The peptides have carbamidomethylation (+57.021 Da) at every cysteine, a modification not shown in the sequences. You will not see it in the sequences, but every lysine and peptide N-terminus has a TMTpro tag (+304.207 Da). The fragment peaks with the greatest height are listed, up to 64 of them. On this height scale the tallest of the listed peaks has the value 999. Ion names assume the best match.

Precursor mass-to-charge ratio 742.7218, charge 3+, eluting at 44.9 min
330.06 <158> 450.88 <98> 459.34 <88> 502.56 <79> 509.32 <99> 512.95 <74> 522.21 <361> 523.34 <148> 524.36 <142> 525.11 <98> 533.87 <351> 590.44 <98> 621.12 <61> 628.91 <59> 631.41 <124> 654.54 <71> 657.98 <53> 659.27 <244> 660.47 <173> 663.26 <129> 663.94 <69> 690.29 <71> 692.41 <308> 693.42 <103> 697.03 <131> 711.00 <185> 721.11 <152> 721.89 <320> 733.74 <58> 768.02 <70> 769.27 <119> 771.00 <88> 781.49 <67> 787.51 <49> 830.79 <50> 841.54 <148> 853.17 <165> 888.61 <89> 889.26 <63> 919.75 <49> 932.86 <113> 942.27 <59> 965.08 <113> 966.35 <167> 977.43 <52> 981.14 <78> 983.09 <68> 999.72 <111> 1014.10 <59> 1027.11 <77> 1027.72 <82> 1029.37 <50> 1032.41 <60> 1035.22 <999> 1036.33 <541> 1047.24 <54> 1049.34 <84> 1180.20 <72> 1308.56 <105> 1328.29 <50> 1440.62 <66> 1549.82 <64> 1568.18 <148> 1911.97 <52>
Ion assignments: 330.06 is y3²⁺; 522.21 is y2; 523.34 is y2 13C; 525.11 is b8-H2O²⁺ or b8-NH3²⁺; 533.87 is b8²⁺; 590.44 is b9²⁺; 621.12 is b3; 631.41 is y8²⁺; 659.27 is y3; 692.41 is b4; 693.42 is b4 13C; 768.02 is y11²⁺; 769.27 is y4-H2O; 787.51 is y4; 853.17 is b13²⁺; 888.61 is b14²⁺; 932.86 is y14²⁺; 1029.37 is y6-H2O; 1308.56 is b10
Peptide call: GMQAGTDTLEMQHAK
Posterior probability: 99%
Calculated mass: 2225.1430 Da | Bond coverage: 11 of 14 | Protein match: Nebulette (NEBL, O76041) | Location: 461-475 | Species: Homo sapiens | Stretches of unproven order: M2-Q3, G5-D7

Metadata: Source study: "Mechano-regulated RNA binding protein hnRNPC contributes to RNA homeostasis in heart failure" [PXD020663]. The sample was obtained from Homo sapiens. The protease here was trypsin. Spectra were recorded on Orbitrap Fusion Lumos using CID fragmentation. The fragment scans are low resolution (about ±0.5 m/z).